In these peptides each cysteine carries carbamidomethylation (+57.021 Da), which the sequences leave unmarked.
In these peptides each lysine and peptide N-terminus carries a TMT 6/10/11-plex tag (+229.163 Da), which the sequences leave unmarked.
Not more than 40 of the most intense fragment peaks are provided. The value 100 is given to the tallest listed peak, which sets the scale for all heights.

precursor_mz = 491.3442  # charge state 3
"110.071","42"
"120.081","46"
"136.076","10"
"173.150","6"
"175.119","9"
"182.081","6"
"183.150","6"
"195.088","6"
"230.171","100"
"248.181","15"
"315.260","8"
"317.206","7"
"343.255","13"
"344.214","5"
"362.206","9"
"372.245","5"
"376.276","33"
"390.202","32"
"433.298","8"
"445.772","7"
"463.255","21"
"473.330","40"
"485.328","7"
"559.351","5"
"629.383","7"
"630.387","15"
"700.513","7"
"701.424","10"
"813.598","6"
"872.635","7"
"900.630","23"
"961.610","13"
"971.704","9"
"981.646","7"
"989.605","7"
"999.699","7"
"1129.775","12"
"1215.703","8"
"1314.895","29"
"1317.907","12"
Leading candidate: IKLSVPK - high
Molecular formula: C61[13C]12H129N12[15N]3O15; Theoretical neutral mass: 1471.0106 Da; Mass error: +0.1 ppm; Explained intensity: 42%; Cleavages seen: 6 of 6; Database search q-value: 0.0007; Protein match: Proline-rich protein 12 (PRR12, Q9ULL5); Measured neutral mass: 1471.011 Da; Residues the ladder does not order: none
Annotation: 230.17 cleaved tag | 315.26 a1 | 343.26 b1 | 376.28 y1 | 473.33 y2 | 700.51 b2 | 813.60 b3 | 872.64 a4 | 900.63 b4 | 971.70 a5 | 999.70 b5 | 1129.78 y6

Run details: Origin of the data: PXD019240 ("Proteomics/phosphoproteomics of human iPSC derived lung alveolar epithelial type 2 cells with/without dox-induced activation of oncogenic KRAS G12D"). Derived from Homo sapiens. Conditions of this sample: strain: iPSC line with NKX2-1 GFP and SFTPC tdTomato reporters; material: iPSC-derived alveolar epithelial type 2 cells; genotype: doxycycline-inducible KRAS G12D in AAVS1; extract: whole proteome; tmt mix: doxycycline vs vehicle. Peptides were generated by digestion with trypsin. What were the spectra measured on? Q Exactive HF-X. These are deconvoluted peaks, so an ion of higher charge, the precursor included, can appear at its 1+ m/z.